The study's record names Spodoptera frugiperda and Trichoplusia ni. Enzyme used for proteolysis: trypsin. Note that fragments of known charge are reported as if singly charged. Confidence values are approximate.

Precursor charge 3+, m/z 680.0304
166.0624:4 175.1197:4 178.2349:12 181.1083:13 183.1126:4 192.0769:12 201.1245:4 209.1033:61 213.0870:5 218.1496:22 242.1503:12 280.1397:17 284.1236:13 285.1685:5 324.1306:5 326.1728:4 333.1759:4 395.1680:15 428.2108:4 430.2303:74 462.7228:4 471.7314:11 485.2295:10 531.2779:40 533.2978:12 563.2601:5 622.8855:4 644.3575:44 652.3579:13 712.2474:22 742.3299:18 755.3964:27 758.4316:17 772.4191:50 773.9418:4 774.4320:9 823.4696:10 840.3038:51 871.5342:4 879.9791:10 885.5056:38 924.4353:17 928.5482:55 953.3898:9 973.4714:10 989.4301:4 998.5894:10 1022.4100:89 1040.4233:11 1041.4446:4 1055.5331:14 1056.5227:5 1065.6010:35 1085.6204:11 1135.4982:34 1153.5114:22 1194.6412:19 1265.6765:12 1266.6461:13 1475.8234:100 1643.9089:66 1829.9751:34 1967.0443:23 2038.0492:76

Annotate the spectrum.
175.1197 -> y1, 181.1083 -> a2, 209.1033 -> b2, 280.1397 -> b3, 284.1236 -> int ADP, 324.1306 -> int HAD, 395.1680 -> b4, 533.2978 -> y9^2, 563.2601 -> b6, 755.3964 -> b8-H2O, 758.4316 -> y6, 773.9418 -> y14^2, 871.5342 -> y7, 879.9791 -> y16^2, 928.5482 -> y8, 973.4714 -> b10, 1065.6010 -> y9, 1194.6412 -> y10, 1265.6765 -> y11, 1475.8234 -> y13, 1643.9089 -> y15, 1829.9751 -> y17, 1967.0443 -> y18

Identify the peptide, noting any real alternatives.
AHADPAPLAEHGLIEELVR [secure, 99%]

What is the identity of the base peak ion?
The ion observed at m/z 1475.8234 is y13. It represents the last 13 residues (PLAEHGLIEELVR), charge 1+.

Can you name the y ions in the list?
y1, y6, y7, y8, y9, y10, y11, y13, y14, y15, y16, y17 and y18.

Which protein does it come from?
E3 ubiquitin-protein ligase (LOC118281573, A0A9R0EBW5, Spodoptera frugiperda), residues 220 to 238; the same sequence is also encoded elsewhere (other genes: 2).